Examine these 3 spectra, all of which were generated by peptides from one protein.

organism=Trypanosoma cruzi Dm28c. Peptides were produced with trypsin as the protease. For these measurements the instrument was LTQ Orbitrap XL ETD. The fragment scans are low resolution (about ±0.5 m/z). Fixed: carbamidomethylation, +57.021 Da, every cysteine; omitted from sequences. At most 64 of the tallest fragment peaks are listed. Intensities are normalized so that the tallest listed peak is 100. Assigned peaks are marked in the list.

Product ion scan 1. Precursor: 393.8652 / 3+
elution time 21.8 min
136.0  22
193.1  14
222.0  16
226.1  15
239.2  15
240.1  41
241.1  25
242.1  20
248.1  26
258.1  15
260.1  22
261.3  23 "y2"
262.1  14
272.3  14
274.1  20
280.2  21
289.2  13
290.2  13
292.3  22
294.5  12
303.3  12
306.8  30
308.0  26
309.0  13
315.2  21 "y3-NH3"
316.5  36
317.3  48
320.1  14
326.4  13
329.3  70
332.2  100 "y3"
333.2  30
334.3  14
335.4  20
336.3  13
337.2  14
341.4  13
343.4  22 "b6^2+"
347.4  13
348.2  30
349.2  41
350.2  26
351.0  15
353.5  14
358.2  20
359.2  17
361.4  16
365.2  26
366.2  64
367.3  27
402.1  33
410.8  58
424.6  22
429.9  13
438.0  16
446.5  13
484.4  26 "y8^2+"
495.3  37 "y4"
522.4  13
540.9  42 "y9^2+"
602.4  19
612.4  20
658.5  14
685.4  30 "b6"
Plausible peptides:
1. VLHGDYYANK, probability 99%

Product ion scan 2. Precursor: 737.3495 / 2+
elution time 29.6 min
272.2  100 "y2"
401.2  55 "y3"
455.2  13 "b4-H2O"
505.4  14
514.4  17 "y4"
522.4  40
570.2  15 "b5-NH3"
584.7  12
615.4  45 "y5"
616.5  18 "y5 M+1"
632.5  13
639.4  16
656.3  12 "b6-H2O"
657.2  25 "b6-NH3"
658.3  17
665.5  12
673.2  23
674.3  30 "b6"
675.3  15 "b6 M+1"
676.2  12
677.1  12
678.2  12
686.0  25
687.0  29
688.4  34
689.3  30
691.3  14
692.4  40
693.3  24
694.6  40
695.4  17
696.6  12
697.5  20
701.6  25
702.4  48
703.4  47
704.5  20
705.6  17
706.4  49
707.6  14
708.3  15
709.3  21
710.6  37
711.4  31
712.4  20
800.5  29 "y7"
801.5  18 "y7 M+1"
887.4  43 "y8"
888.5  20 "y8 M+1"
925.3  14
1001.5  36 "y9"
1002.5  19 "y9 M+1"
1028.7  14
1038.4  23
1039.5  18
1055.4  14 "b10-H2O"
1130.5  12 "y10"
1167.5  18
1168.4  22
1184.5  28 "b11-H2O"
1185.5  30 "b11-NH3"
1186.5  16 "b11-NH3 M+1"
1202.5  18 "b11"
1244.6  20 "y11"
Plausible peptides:
1. QTNENSANTLEPR, probability 99%

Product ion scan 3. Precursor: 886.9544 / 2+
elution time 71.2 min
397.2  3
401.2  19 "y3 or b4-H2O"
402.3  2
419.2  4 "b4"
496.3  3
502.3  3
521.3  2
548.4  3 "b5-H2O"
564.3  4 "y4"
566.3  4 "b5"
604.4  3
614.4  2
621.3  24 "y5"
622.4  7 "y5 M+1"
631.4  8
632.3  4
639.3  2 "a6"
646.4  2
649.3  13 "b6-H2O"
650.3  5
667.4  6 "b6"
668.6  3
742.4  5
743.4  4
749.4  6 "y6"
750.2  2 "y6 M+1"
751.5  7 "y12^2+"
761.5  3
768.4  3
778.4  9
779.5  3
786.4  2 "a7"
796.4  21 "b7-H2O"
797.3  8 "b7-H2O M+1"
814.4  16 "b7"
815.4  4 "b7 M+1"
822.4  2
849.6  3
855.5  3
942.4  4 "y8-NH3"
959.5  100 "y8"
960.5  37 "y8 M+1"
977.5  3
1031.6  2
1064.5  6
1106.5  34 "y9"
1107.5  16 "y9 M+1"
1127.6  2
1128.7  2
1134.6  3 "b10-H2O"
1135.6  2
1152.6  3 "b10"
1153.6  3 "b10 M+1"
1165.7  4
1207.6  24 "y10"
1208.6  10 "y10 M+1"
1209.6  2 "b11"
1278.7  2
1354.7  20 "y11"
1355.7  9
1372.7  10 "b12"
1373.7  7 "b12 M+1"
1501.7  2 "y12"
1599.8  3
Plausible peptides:
1. SALFFTFPLQGYPER, probability 99%

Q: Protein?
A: Eukaryotic translation initiation factor 3 subunit (TCDM_06133, V5BLM5).

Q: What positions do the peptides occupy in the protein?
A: SALFFTFPLQGYPER (88-102), VLHGDYYANK (103-112), QTNENSANTLEPR (353-365).

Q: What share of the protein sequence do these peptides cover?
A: Of 597 residues, they cover 38 (6%).